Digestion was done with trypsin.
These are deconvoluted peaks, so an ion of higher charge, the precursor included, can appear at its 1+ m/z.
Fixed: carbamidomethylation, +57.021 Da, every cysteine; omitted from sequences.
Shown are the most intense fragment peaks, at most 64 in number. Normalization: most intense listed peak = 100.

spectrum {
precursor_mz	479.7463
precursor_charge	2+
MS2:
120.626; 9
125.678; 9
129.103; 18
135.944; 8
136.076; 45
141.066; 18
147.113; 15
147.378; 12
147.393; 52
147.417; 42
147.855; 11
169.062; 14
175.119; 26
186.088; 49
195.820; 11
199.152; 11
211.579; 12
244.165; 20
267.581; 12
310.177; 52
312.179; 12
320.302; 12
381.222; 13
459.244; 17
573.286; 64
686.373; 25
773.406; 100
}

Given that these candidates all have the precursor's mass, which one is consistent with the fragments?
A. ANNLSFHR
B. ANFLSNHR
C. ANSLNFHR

C fits best.

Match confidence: 0.99
Peaks accounted for:
| m/z | ion |
|---|---|
| 169.062 | b2-NH3 |
| 175.119 | y1 |
| 186.088 | b2 |
| 312.179 | y2 |
| 459.244 | y3 |
| 573.286 | y4 |
| 686.373 | y5 |
| 773.406 | y6 |